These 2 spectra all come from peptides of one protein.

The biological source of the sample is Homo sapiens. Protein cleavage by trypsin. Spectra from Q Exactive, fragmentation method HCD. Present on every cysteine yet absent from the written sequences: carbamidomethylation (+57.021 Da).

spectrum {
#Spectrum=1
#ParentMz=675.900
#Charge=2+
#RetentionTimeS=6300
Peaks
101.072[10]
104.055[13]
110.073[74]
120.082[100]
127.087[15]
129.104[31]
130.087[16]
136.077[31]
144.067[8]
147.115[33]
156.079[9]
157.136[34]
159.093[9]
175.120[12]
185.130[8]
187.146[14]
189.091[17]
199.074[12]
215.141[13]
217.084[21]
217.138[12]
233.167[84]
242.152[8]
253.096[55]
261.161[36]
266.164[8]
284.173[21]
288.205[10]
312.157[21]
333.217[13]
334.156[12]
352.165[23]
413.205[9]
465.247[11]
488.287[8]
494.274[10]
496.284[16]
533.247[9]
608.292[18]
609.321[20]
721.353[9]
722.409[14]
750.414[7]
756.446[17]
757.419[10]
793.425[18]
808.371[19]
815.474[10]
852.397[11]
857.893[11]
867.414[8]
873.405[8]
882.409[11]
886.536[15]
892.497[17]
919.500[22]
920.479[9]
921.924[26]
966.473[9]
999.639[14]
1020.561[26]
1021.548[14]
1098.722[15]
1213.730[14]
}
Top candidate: HDVLATLLNNLK
Match confidence: secure
Ion assignments:
m/z 110.07: imm. H
m/z 253.10: b2
m/z 147.12: y1
m/z 129.10: y1-H2O
m/z 352.17: b3
m/z 130.09: y1-NH3
m/z 886.54: y8
m/z 999.64: y9
m/z 1213.73: y11
m/z 334.16: b3-H2O
m/z 465.25: b4
m/z 488.29: y4
m/z 750.41: b7

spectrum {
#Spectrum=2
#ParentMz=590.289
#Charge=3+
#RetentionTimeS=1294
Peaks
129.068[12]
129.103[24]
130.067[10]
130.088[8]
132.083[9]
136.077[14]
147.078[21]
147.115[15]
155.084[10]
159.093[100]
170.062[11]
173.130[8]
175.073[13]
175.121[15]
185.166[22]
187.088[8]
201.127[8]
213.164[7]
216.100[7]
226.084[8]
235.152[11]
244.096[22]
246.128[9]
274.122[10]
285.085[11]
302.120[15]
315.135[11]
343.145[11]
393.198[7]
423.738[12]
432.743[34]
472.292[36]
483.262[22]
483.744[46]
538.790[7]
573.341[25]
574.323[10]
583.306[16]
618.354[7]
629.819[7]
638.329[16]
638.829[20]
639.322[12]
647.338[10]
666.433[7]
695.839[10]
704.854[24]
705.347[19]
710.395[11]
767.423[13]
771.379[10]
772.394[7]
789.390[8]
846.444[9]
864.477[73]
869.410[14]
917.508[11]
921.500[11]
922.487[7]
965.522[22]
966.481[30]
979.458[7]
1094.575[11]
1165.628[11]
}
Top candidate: SSWDQAETPGHTPSLR
Match confidence: secure
Ion assignments:
m/z 159.09: imm. W
m/z 864.48: y8
m/z 472.29: y4
m/z 432.74: y8++
m/z 573.34: y5
m/z 704.85: y13++
m/z 483.26: y9++
m/z 965.52: y9
m/z 244.10: internal-DQ
m/z 147.08: a2
m/z 638.83: y12-NH3++
m/z 638.33: y12-H2O++
m/z 583.31: y11++
m/z 175.12: y1
m/z 767.42: y7
m/z 175.07: b2
m/z 423.74: y8-H2O++
m/z 1094.58: y10
m/z 315.14: internal-DQA
m/z 343.15: b3-H2O
m/z 710.40: y6
m/z 647.34: y12++
m/z 155.08: internal-PG
m/z 695.84: y13-H2O++
m/z 274.12: internal-SW
m/z 246.13: internal-SW-CO
m/z 201.13: internal-SL
m/z 173.13: internal-SL-CO
m/z 538.79: y10-H2O++
m/z 216.10: internal-DQ-CO

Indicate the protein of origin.
Splicing factor 3B subunit 1 (SF3B1, O75533).

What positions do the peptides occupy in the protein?
SSWDQAETPGHTPSLR (216-231), HDVLATLLNNLK (1091-1102).

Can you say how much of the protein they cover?
28/1304 residues (2%).